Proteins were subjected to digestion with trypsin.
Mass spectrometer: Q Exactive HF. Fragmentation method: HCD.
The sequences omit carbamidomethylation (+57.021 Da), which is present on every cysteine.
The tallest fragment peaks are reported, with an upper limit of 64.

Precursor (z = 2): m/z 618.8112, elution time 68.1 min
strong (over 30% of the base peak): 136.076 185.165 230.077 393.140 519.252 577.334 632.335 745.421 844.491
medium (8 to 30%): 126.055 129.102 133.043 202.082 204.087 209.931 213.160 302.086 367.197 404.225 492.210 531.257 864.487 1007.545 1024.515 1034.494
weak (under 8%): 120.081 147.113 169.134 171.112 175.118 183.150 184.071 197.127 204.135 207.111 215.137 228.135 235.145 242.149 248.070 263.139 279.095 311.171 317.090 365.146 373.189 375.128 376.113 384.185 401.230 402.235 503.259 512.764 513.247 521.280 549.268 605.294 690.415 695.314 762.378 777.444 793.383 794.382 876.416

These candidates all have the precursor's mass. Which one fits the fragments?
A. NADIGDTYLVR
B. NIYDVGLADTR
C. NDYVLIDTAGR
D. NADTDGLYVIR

NDYVLIDTAGR, labeled C. b and y ions matched in the spectrum: 1 for A, 4 for B, 11 for C and 1 for D.

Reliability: 0.99
Assignments:
136.076,imm. Y
175.118,y1
185.165,int. VL-CO
202.082,a2
213.160,int. VL
230.077,b2
235.145,int. YV-CO
263.139,int. YV
279.095,int. DY
365.146,a3
375.128,b3-H2O
376.113,b3-NH3
393.140,b3
404.225,y4
492.210,b4
519.252,y5
605.294,b5
632.335,y6
745.421,y7
844.491,y8
1007.545,y9